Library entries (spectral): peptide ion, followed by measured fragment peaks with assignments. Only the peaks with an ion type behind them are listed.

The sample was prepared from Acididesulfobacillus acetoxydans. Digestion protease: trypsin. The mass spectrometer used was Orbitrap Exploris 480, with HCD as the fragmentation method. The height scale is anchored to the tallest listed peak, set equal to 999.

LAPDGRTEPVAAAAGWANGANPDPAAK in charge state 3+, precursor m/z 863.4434
mass=129.1030, height=222 y1-H2O
mass=157.1349, height=156 a2
mass=159.0925, height=620 immonium W
mass=185.1296, height=147 b2
mass=244.1091, height=121 int. GW
mass=386.2408, height=935 y4
mass=518.7762, height=147 b10++
mass=519.2728, height=162 b10++ isotope
mass=554.3018, height=320 b11++
mass=589.8149, height=635 b12++
mass=598.3220, height=933 y6
mass=625.3331, height=349 b13++
mass=656.3074, height=137 int. PDGRTE
mass=660.8607, height=179 b14++
mass=689.3623, height=180 b15++
mass=712.3689, height=557 y7
mass=783.4035, height=271 y8
mass=840.4247, height=703 b8
mass=903.4486, height=168 b19++
mass=937.4437, height=165 y10-NH3
mass=954.4705, height=999 y10
mass=1008.4929, height=166 y11-NH3
mass=1025.5020, height=902 y11
mass=1036.5398, height=147 b10
mass=1178.6316, height=171 b12
mass=1194.5774, height=131 y12-NH3
mass=1211.5964, height=278 y12
mass=1249.6558, height=303 b13
mass=1268.6110, height=528 y13
mass=1320.7008, height=236 b14
mass=1377.7184, height=561 b15
Match probability: 99%

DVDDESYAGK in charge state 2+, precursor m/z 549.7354
mass=129.1030, height=506 y1-H2O
mass=147.1139, height=318 y1
mass=187.1091, height=999 a2
mass=215.1030, height=163 b2
mass=275.1718, height=123 y3
mass=525.2681, height=113 y5
mass=654.3062, height=89 y6
mass=769.3279, height=138 y7
mass=884.3669, height=591 y8
Match probability: 99%

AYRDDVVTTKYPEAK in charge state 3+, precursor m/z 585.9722
mass=129.1030, height=943 y1-H2O
mass=130.0871, height=304 y1-NH3
mass=147.1137, height=491 y1
mass=201.1243, height=577 y2-NH3
mass=218.1509, height=478 y2
mass=444.2477, height=510 y4
mass=580.2941, height=153 precursor-NH3+++
mass=607.3115, height=431 y5
mass=621.2620, height=568 b5
mass=647.8309, height=133 b11-H2O++
mass=656.8345, height=133 b11++
mass=720.3357, height=999 b6
mass=735.4062, height=230 y6
mass=769.8848, height=86 b13++
mass=770.3837, height=94 b13++ isotope
mass=791.4061, height=154 a7
mass=819.4038, height=509 b7
mass=836.4579, height=272 y7
mass=920.4587, height=181 b8
mass=937.5048, height=341 y8
mass=1021.5048, height=184 b9
Match probability: 99%

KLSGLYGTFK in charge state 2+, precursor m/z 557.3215
mass=101.1080, height=53 a1
mass=120.0817, height=131 immonium F
mass=129.1029, height=999 y1-H2O
mass=130.0870, height=357 y1-NH3
mass=147.1136, height=678 y1
mass=225.1617, height=36 b2-NH3
mass=242.1884, height=85 b2
mass=294.1829, height=65 y2
mass=371.2327, height=63 int. LSGL
mass=452.2541, height=47 y4
mass=615.3146, height=93 y5
mass=785.4207, height=98 y7
mass=820.4483, height=108 b8
mass=872.4566, height=555 y8
mass=985.5483, height=237 y9
Match probability: 99%

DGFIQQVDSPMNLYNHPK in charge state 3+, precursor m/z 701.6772
mass=101.0715, height=62 immonium Q
mass=110.0718, height=51 immonium H
mass=120.0815, height=999 immonium F
mass=129.1028, height=42 y1-H2O
mass=173.0566, height=44 b2
mass=242.1510, height=110 int. IQ
mass=244.1671, height=208 y2
mass=257.1264, height=94 int. QQ
mass=292.1304, height=56 a3
mass=320.1260, height=578 b3
mass=343.1446, height=47 int. PMN
mass=370.2088, height=46 int. IQQ
mass=381.2269, height=64 y3
mass=433.2109, height=66 b4
mass=495.2693, height=81 y4
mass=557.2826, height=192 y9++
mass=600.8011, height=110 y10++
mass=658.3306, height=244 y5
mass=707.8464, height=66 y12++
mass=762.8732, height=84 y13-H2O++
mass=763.3698, height=130 y13-NH3++
mass=771.4207, height=110 y6
mass=826.9017, height=120 y14-H2O++
mass=827.4007, height=269 y14-NH3++
mass=835.9130, height=55 y14++
mass=885.4622, height=209 y7
mass=1016.5074, height=60 y8
mass=1113.5559, height=281 y9
mass=1200.5956, height=132 y10
mass=1315.6168, height=171 y11
mass=1414.6785, height=68 y12
Match probability: 99%